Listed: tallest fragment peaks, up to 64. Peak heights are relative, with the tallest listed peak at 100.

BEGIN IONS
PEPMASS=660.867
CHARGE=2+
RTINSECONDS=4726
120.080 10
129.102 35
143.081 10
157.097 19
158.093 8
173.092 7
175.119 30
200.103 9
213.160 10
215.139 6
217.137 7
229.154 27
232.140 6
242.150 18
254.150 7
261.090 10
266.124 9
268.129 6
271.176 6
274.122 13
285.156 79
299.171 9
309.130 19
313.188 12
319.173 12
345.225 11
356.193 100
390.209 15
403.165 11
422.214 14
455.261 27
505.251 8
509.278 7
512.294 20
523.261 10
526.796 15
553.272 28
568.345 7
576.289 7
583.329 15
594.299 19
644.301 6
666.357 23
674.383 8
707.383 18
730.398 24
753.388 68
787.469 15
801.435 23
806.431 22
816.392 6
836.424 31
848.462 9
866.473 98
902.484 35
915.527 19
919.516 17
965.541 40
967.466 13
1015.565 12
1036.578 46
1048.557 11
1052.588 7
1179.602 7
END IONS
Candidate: (carb)-IQAVLSLYASGR
Confidence: 0.99
PTMs: carbamylation on the N-terminus
Calculated mass: 1319.7197 Da
Identified fragments:
129.102	a1
157.097	b1
158.093	y1-NH3
175.119	y1
200.103	internal QA
213.160	internal VL
232.140	y2
268.129	b2-NH3
285.156	b2
299.171	internal QAV
319.173	y3
356.193	b3
390.209	y4
455.261	b4
553.272	y5
568.345	b5
666.357	y6
753.388	y7
848.462	y8-H2O
866.473	y8
965.541	y9
1036.578	y10

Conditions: The sample was taken from Homo sapiens. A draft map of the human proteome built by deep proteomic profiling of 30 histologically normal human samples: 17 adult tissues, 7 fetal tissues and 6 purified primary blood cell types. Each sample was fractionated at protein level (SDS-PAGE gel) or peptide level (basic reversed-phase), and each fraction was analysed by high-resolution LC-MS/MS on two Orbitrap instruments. Fragmented by HCD.